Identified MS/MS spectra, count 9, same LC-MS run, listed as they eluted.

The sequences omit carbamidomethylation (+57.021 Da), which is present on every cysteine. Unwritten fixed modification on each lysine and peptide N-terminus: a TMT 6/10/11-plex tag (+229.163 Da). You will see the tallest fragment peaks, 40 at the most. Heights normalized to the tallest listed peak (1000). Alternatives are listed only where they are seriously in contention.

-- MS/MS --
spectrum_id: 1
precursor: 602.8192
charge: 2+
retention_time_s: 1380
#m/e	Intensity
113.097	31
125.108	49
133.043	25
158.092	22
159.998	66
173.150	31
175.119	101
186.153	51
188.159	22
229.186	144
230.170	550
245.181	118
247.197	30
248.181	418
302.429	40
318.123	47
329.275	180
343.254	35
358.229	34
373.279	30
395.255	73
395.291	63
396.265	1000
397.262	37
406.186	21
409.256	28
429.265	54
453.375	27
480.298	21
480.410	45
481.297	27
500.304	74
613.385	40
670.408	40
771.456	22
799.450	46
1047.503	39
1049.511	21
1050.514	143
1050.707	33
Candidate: GAAAIGEACR 0.90
Elemental formula: C46[13C]4H86N15[15N]O16S
Monoisotopic mass: 1203.6233 Da
Order not fixed by the main ion series: G1-A2, A8-C9
Matched peaks:
mz,ion
175.119,y1
406.186,y3
358.229,b2
429.265,b3
500.304,b4
613.385,b5
670.408,b6
799.450,b7
158.092,y1-NH3
318.123,y2-NH3
771.456,a7
133.043,imm(C(cam))
230.170,intact tag

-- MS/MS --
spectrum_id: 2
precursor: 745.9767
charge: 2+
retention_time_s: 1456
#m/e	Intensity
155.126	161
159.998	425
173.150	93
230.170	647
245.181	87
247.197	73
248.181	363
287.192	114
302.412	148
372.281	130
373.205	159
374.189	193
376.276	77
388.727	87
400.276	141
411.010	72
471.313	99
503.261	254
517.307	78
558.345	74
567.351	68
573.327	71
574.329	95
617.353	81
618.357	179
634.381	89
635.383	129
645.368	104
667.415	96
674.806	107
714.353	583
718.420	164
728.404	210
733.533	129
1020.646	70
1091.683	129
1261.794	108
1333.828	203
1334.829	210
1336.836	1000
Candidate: GIASAEKK 0.90
Elemental formula: C58[13C]12H122N13[15N]3O18
Monoisotopic mass: 1489.9437 Da
Order not fixed by the main ion series: A5-E6
Matched peaks:
mz,ion
376.276,y1
733.533,y2
1020.646,y5
1091.683,y6
287.192,b1
400.276,b2
471.313,b3
558.345,b4
372.281,a2
230.170,intact tag

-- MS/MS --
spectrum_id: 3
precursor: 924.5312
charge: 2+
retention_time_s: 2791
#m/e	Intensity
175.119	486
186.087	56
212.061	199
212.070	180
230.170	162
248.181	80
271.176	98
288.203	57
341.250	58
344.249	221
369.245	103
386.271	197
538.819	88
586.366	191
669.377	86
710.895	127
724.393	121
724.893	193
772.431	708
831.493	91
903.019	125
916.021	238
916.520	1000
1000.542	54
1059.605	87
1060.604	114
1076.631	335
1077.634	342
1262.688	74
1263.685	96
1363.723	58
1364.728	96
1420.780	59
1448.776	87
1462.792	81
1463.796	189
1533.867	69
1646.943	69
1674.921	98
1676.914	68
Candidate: RVTYVIDGEGQIIR 0.99
Elemental formula: C79[13C]4H139N22[15N]O24
Monoisotopic mass: 1847.0468 Da
Order not fixed by the main ion series: T3-V5, I6-D7, G8-E9, G10-Q11
Matched peaks:
mz,ion
175.119,y1
288.203,y2
586.366,y5
772.431,y7
1000.542,y9
1363.723,y12
1462.792,y13
386.271,b1
1076.631,b7
538.819,b7^2
1262.688,b9
724.393,b11^2
271.176,y2-NH3
831.493,b5-NH3
1059.605,b7-NH3
916.021,precursor-NH3^2
186.087,GQ internal
230.170,intact tag
724.893,b11^2 iso1
1060.604,b7-NH3 iso1
1077.634,b7 iso1
1263.685,b9 iso1
1364.728,y12 iso1

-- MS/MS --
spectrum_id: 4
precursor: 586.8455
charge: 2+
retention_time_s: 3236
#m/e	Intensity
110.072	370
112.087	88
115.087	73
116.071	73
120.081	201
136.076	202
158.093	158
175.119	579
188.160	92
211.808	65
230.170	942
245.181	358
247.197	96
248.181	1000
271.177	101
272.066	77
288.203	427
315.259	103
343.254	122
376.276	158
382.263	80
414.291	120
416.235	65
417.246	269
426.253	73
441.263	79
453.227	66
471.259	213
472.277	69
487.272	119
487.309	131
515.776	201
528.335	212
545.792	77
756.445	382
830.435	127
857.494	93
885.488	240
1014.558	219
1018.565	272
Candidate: LANLDELR 0.99
Elemental formula: C48[13C]4H90N13[15N]O16
Monoisotopic mass: 1171.6764 Da
Order not fixed by the main ion series: L4-D5
Matched peaks:
mz,ion
175.119,y1
288.203,y2
417.246,y3
830.435,y7
343.254,b1
414.291,b2
528.335,b3
756.445,b5
885.488,b6
158.093,y1-NH3
271.177,y2-NH3
315.259,a1
857.494,a6
112.087,imm(R-NH3)
230.170,intact tag

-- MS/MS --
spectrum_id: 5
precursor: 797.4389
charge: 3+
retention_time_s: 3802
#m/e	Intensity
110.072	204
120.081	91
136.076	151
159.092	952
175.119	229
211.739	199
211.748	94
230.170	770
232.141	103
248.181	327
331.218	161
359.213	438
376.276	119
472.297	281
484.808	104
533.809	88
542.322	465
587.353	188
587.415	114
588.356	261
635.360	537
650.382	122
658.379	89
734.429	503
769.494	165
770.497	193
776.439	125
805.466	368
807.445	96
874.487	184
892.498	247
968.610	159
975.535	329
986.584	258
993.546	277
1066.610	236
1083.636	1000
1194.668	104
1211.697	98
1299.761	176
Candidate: ELYVASTWQPPIKERD 0.99
Elemental formula: C104[13C]8H174N24[15N]2O31
Monoisotopic mass: 2389.3047 Da
Order not fixed by the main ion series: P11-D16
Matched peaks:
mz,ion
986.584,y6
1083.636,y7
542.322,y7^2
1211.697,y8
359.213,b1
472.297,b2
635.360,b3
734.429,b4
805.466,b5
892.498,b6
993.546,b7
1066.610,y7-NH3
533.809,y7-NH3^2
1194.668,y8-NH3
874.487,b6-H2O
975.535,b7-H2O
331.218,a1
136.076,imm(Y)
159.092,imm(W)
230.170,intact tag

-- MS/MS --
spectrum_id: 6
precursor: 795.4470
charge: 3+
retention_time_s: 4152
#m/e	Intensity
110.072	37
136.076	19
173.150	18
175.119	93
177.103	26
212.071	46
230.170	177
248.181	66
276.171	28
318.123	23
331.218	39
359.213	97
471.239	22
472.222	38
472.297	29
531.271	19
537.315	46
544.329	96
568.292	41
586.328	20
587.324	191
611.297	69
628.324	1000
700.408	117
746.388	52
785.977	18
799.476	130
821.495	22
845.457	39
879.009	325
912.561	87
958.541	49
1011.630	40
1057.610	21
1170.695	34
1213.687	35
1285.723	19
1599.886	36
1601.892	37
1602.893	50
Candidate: ELDLVLVSDKADPPVCR 0.99
Elemental formula: C99[13C]8H180N24[15N]2O32S
Monoisotopic mass: 2383.3187 Da
Order not fixed by the main ion series: S8-D9, P14-C16
Matched peaks:
mz,ion
175.119,y1
531.271,y4
628.324,y5
586.328,y8^2
359.213,b1
472.297,b2
587.324,b3
700.408,b4
799.476,b5
912.561,b6
1011.630,b7
1213.687,b9
785.977,b10^2
821.495,b11^2
879.009,b12^2
318.123,y2-NH3
611.297,y5-NH3
331.218,a1
544.329,DKA internal
230.170,intact tag

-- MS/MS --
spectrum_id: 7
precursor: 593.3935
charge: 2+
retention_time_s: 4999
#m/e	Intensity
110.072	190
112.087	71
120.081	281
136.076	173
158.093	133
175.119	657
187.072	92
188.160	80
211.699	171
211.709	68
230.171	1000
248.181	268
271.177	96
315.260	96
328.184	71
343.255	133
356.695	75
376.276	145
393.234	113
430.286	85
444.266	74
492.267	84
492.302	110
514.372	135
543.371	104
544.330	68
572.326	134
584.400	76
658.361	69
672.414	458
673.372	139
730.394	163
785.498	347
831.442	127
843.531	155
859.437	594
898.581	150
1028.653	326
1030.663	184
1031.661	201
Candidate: LSIELLLR 0.99
Elemental formula: C52[13C]4H101N12[15N]O14
Monoisotopic mass: 1184.7695 Da
Order not fixed by the main ion series: none
Matched peaks:
mz,ion
175.119,y1
514.372,y4
843.531,y7
343.255,b1
430.286,b2
543.371,b3
672.414,b4
785.498,b5
898.581,b6
158.093,y1-NH3
271.177,y2-NH3
315.260,a1
112.087,imm(R-NH3)
230.171,intact tag

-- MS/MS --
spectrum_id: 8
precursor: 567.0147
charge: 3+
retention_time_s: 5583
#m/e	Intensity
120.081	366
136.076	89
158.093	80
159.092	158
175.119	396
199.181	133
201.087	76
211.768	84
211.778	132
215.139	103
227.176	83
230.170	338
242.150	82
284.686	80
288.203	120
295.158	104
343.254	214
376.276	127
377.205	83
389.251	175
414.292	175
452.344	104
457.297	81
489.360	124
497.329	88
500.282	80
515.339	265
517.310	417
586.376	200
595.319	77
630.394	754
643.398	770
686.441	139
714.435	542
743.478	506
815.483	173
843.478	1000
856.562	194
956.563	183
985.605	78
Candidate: LATAGAELLLQTLR 0.99
Elemental formula: C73[13C]4H136N19[15N]O22
Monoisotopic mass: 1698.0243 Da
Order not fixed by the main ion series: none
Matched peaks:
mz,ion
175.119,y1
288.203,y2
389.251,y3
517.310,y4
630.394,y5
743.478,y6
856.562,y7
985.605,y8
343.254,b1
414.292,b2
515.339,b3
586.376,b4
643.398,b5
714.435,b6
843.478,b7
956.563,b8
158.093,y1-NH3
500.282,y4-NH3
497.329,b3-H2O
686.441,a6
815.483,a7
199.181,LL-CO internal
201.087,AE internal
215.139,TL internal
227.176,LL internal
242.150,LQ internal
230.170,intact tag

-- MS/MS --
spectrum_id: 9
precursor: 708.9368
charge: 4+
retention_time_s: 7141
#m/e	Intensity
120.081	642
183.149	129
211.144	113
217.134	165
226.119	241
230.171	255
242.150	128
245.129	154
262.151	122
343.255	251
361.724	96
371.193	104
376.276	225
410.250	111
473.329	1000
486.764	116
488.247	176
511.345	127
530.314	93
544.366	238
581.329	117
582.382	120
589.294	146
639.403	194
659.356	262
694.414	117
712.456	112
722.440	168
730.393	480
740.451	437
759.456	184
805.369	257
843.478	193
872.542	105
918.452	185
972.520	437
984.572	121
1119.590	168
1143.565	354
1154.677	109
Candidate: LPAAGTPFVAPILQELILSQAPK 0.90
Elemental formula: C128[13C]8H224N28[15N]2O34
Monoisotopic mass: 2831.6930 Da
Order not fixed by the main ion series: P2-A3, P7-F8, V9-A10, P11-I17, S19-Q20
Matched peaks:
mz,ion
376.276,y1
473.329,y2
544.366,y3
759.456,y5
872.542,y6
343.255,b1
511.345,b3
582.382,b4
639.403,b5
740.451,b6
984.572,b8
1154.677,b10
722.440,b6-H2O
712.456,a6
183.149,PI-CO internal
211.144,PI internal
217.134,PF-CO internal
242.150,LQ internal
245.129,PF internal
371.193,LQE internal
581.329,PILQE internal
694.414,PILQEL internal
120.081,imm(F)
230.171,intact tag

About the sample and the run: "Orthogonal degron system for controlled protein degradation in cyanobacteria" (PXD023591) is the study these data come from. The sample derives from Synechococcus elongatus PCC 7942 = FACHB-805. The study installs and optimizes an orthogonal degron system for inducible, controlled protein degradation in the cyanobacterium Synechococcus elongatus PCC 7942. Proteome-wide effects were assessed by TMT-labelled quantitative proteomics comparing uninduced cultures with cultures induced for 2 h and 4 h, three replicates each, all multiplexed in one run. Sample conditions: strain: PCC 7942; method: TMT labelling, nanoLC-MS/MS Q Exactive HF-X, HCD DDA; mixed conditions: uninduced, 2 h induced, 4 h induced degron system (3 replicates each). Digested with trypsin.